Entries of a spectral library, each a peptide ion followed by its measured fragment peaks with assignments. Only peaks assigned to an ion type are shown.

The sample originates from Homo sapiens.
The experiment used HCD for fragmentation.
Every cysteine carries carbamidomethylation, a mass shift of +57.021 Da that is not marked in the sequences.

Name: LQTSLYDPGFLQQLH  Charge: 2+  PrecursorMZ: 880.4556
101.071	15 <Q immonium>;
110.071	17 <H immonium>;
120.081	24 <F immonium>;
136.076	40 <Y immonium>;
156.077	24 <y1>;
171.077	5 <int. TS-H2O>;
173.128	8 <int. SL-CO>;
189.087	5 <int. TS>;
201.123	14 <int. SL>;
212.103	11 <int. QT-H2O>;
214.154	6 <a2>;
225.123	18 <b2-NH3>;
230.113	10 <int. QT>;
242.149	80 <b2>;
249.159	6 <int. LY-CO>;
269.160	8 <y2>;
277.155	5 <int. LY>;
284.161	20 <int. TSL-H2O>;
302.172	9 <int. TSL>;
325.186	8 <b3-H2O>;
343.196	22 <b3>;
370.210	5 <int. LQQ>;
392.182	11 <int. LYD>;
397.213	8 <y3>;
412.218	17 <b4-H2O>;
413.204	7 <b4-NH3>;
430.231	9 <b4>;
470.256	5 <y8^2>;
508.251	5 <y4-NH3>;
525.294	15 <b5-H2O>;
526.278	5 <b5-NH3>;
543.308	8 <b5>;
638.357	23 <y5>;
671.349	13 <int. PGFLQQ>;
706.380	5 <b6>;
803.391	5 <b7-H2O>;
842.454	7 <y7>;
871.452	6 <parent-H2O^2>;
922.487	5 <y8-NH3>;
939.502	100 <y8>;
1054.531	27 <y9>;
1217.595	30 <y10>;
1330.671	7 <y11>;
1417.705	10 <y12>;
1518.760	17 <y13>
Conf.: confident

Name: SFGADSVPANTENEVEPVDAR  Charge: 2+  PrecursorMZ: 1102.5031
120.081	3 <F immonium>;
175.119	3 <y1>;
207.113	3 <a2>;
216.098	1 <int. NT>;
235.107	3 <b2>;
244.092	1 <int. EN>;
246.155	16 <y2>;
283.139	1 <int. PAN>;
292.128	4 <b3>;
345.155	1 <b4-H2O>;
361.184	1 <y3>;
363.165	1 <b4>;
391.158	6 <int. FGAD>;
460.182	4 <b5-H2O>;
478.192	6 <b5>;
547.213	4 <b6-H2O>;
557.302	22 <y5>;
565.225	3 <b6>;
636.301	4 <a7>;
646.279	6 <b7-H2O>;
664.290	4 <b7>;
686.342	8 <y6>;
761.865	1 <y14-H2O^2>;
762.356	2 <y14-NH3^2>;
770.860	11 <y14^2>;
785.417	4 <y7>;
820.394	3 <y15^2>;
855.393	3 <y16-NH3^2>;
1028.507	7 <y9>;
1029.469	1 <b11-H2O>;
1157.536	3 <y10>;
1258.596	5 <y11>;
1372.625	4 <y12>;
1522.715	3 <y14-H2O>;
1523.714	6 <y14-NH3>;
1540.719	100 <y14>;
1639.786	3 <y15>;
1726.838	2 <y16>;
1841.856	1 <y17>
Conf.: confident

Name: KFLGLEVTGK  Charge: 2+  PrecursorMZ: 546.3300
120.082	17 <F immonium>;
129.104	100 <y1-H2O>;
130.088	8 <y1-NH3>;
143.119	2 <int. LG-CO>;
147.114	17 <y1>;
159.080	2 <int. TG>;
171.115	4 <int. LG>;
173.130	10 <int. VT-CO>;
186.126	7 <y2-H2O>;
201.125	6 <int. VT>;
204.137	15 <y2>;
215.140	2 <int. LE-CO>;
233.168	4 <int. FL-CO>;
243.136	2 <int. LE>;
258.163	4 <b2-H2O>;
259.147	6 <b2-NH3>;
261.160	2 <int. FL>;
276.174	10 <b2>;
300.159	5 <int. GLE>;
305.185	25 <y3>;
318.186	2 <int. FLG>;
361.263	2 <a3>;
371.249	9 <b3-H2O>;
389.259	6 <b3>;
399.230	2 <int. GLEV>;
404.255	15 <y4>;
413.243	2 <int. LGLE>;
533.300	10 <y5>;
537.323	2 <parent-H2O^2>;
537.822	18 <parent-NH3^2>;
559.368	2 <b5>;
646.387	7 <y6>;
671.386	3 <b6-NH3>;
688.407	7 <b6>;
703.405	43 <y7>;
787.476	4 <b7>;
816.489	67 <y8>;
945.552	8 <b9>;
963.562	57 <y9>
Conf.: confident

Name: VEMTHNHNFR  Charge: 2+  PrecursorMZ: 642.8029
102.055	8 <E immonium>;
104.053	14 <M immonium>;
110.071	52 <H immonium>;
112.087	3 <R-NH3 immonium>;
120.081	3 <F immonium>;
158.093	5 <y1-NH3>;
175.119	39 <y1>;
201.123	68 <a2>;
205.100	8 <int. MT-CO>;
211.119	4 <int. TH-CO>;
221.103	3 <int. TH-H2O>;
229.118	100 <b2>;
233.096	14 <int. MT>;
239.114	13 <int. TH>;
252.109	19 <int. HN>;
261.091	4 <int. EM>;
305.161	3 <y2-NH3>;
322.188	14 <y2>;
344.170	4 <y5^2>;
353.158	4 <int. THN>;
360.159	7 <b3>;
366.151	3 <int. NHN>;
370.156	5 <int. MTH>;
404.185	16 <y6-NH3^2>;
412.699	58 <y6^2>;
419.203	4 <y3-NH3>;
436.230	20 <y3>;
454.216	6 <y7-H2O^2>;
454.709	4 <y7-NH3^2>;
463.223	36 <y7^2>;
484.198	3 <int. MTHN>;
519.738	13 <y8-H2O^2>;
520.233	9 <y8-NH3^2>;
528.743	32 <y8^2>;
556.263	7 <y4-NH3>;
570.270	11 <a5>;
573.289	51 <y4>;
580.253	3 <b5-H2O>;
584.259	19 <y9-H2O^2>;
593.264	21 <y9^2>;
598.265	4 <b5>;
633.795	6 <parent-H2O^2>;
634.289	7 <parent-NH3^2>;
670.306	16 <y5-NH3>;
687.333	96 <y5>;
712.312	5 <b6>;
807.365	8 <y6-NH3>;
824.392	64 <y6>;
908.417	9 <y7-NH3>;
925.440	45 <y7>;
1039.454	7 <y8-NH3>;
1056.479	41 <y8>;
1185.521	10 <y9>
Conf.: confident

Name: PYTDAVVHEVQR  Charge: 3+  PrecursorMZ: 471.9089
101.071	29 <Q immonium>;
102.056	4 <E immonium>;
110.072	73 <H immonium>;
112.087	4 <R-NH3 immonium>;
136.076	75 <Y immonium>;
143.118	13 <int. AV-CO>;
158.093	5 <y1-NH3>;
171.113	6 <int. AV>;
175.119	51 <y1>;
200.139	4 <int. VQ-CO>;
217.082	31 <int. TD>;
228.134	4 <int. VQ>;
233.129	82 <a2>;
261.127	14 <b2>;
267.110	4 <int. HE>;
288.119	49 <int. TDA>;
303.178	6 <y2>;
334.677	31 <y5^2>;
362.175	5 <b3>;
366.178	5 <int. VHE>;
380.145	7 <int. YTD>;
384.211	16 <y6^2>;
387.188	17 <int. TDAV>;
402.245	23 <y3>;
466.239	4 <parent-NH3^3>;
469.260	14 <y8^2>;
477.196	4 <b4>;
526.779	5 <y9^2>;
530.230	5 <b5-H2O>;
531.288	57 <y4>;
548.235	14 <b5>;
577.300	16 <y10^2>;
647.300	3 <b6>;
649.826	4 <y11-H2O^2>;
658.830	4 <y11^2>;
668.349	100 <y5>;
767.415	75 <y6>;
866.481	17 <y7>;
937.521	23 <y8>;
1052.545	18 <y9>
Conf.: confident

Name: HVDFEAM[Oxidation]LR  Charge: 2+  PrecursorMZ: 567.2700
110.071	73 <H immonium>;
120.081	4 <F immonium>;
158.092	2 <y1-NH3>;
175.119	11 <y1>;
209.139	100 <a2>;
237.134	63 <b2>;
271.177	2 <y2-NH3>;
288.202	3 <y2>;
334.150	13 <b3-H2O>;
352.160	5 <b3>;
392.144	2 <int. DFE>;
442.278	16 <y4-CH4SO>;
463.179	1 <int. DFEA>;
506.274	9 <y4>;
535.274	17 <parent-CH4SO^2>;
571.320	6 <y5-CH4SO>;
628.272	2 <b5>;
635.313	2 <y5>;
699.305	1 <b6>;
718.387	35 <y6-CH4SO>;
782.384	13 <y6>;
833.414	98 <y7-CH4SO>;
897.414	26 <y7>;
932.481	32 <y8-CH4SO>;
996.479	12 <y8>
Conf.: probable